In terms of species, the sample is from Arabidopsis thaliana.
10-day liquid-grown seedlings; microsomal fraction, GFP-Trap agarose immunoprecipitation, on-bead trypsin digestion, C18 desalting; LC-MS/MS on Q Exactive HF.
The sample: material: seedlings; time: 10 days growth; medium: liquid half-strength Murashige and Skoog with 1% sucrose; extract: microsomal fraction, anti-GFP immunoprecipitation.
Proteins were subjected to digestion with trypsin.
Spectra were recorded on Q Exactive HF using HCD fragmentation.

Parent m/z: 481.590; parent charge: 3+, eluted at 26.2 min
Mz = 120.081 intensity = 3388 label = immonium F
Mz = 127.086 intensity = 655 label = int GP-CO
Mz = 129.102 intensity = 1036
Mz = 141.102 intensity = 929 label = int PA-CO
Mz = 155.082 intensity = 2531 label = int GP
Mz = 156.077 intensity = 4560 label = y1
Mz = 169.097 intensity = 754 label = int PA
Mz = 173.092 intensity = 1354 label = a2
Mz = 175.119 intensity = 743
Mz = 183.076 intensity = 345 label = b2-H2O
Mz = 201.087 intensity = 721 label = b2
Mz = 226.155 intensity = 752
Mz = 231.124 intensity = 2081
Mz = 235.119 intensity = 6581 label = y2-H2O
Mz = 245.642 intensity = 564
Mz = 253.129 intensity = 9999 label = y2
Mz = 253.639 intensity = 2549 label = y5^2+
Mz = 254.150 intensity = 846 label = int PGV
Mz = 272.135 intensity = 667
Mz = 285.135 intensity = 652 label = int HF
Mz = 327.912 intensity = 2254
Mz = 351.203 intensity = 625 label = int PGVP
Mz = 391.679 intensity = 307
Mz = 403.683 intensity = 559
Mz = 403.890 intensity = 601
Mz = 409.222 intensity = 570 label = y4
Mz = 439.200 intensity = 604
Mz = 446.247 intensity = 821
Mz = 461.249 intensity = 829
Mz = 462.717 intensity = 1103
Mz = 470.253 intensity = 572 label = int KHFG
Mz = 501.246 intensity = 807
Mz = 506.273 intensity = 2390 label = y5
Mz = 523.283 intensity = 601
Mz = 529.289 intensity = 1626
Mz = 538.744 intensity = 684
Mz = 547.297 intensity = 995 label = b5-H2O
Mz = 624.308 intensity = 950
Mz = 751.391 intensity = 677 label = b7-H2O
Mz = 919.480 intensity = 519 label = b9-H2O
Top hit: EAVKHFGPAPGVPH
Posterior probability: 90%
Competing matches: n/a
Modified residues: none; Chemical formula: C67H99N19O17; Calculated mass: 1441.7466 Da; Matched intensity: 71%; Neutral mass: 1441.748 Da; Peptide ends: one end was not made by the enzyme; Residues whose order the peaks leave open: E1-A2, V3-A9, G11-V12